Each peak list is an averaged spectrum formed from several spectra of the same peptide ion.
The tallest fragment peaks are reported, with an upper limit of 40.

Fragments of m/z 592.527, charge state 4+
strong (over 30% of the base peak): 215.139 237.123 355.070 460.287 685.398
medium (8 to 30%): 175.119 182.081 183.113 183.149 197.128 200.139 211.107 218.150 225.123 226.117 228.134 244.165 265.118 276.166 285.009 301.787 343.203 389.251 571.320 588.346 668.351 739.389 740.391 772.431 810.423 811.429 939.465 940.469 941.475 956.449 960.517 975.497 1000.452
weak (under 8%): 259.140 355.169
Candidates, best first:
- TYSGVRPLC[+57.0215]DDESDSPQAITR: 0.90
Modifications: carbamidomethylation on C9 | Elemental formula: C97H155N29O38S | Calculated monoisotopic mass: 2366.0809 Da | Organism: Escherichia coli | Residues the ladder does not order: T1-Y2, S3-D14
Peaks accounted for: y1 = 175.119, int IT-H2O = 197.128, int IT = 215.139, int PQ = 226.117, a2 = 237.123, y2-NH3 = 259.140, b2 = 265.118, y2 = 276.166, y6 2+ = 343.203, y3 = 389.251, y4 = 460.287, y5-NH3 = 571.320, y5 = 588.346, y6 = 685.398, y7 = 772.431

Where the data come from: Sample: Escherichia coli. Ion dissociation was performed by HCD.